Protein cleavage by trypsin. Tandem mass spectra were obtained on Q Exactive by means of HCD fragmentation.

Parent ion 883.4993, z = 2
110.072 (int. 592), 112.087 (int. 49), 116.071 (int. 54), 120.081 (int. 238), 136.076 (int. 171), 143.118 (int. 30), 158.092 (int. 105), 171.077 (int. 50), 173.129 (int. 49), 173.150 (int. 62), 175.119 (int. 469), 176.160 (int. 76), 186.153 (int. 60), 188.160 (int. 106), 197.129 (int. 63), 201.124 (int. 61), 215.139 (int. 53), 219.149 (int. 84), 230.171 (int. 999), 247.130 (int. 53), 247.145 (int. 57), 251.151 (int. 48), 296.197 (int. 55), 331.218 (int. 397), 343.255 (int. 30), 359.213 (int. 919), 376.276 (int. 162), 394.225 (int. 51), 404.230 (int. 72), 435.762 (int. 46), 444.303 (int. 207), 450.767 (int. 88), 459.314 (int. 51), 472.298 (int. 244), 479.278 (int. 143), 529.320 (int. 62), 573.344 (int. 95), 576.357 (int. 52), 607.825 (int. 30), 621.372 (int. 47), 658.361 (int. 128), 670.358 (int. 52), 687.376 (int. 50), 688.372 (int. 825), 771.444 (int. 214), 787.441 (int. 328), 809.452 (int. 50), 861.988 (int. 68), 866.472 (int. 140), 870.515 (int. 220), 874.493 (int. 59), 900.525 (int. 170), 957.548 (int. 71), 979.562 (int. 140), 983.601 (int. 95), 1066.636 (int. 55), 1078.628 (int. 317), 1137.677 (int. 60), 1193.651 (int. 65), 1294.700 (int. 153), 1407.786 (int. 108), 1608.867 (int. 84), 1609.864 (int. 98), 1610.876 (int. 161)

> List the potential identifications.
(tmt)-EITDVLGSTSLFVR
How sure: 99%

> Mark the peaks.
ion	m/z
cleaved tag	230.171
b1	359.213
b4	688.372
y1	175.119
a1	331.218
b5	787.441
y10	1078.628
b2	472.298
imm. F	120.081
a2	444.303
b6	900.525
y12	1294.700
y8	866.472
y9	979.562
y13	1407.786
y1-NH3	158.092
b3	573.344
internal FV-CO	219.149
y3-NH3	404.230
b7	957.548
y11	1193.651
internal IT-H2O	197.129
internal SL	201.124
precursor-H2O++	874.493
internal FV	247.145
internal IT	215.139
b4-H2O	670.358
y7	809.452
imm. R-NH3	112.087
internal SL-CO	173.129
y5	621.372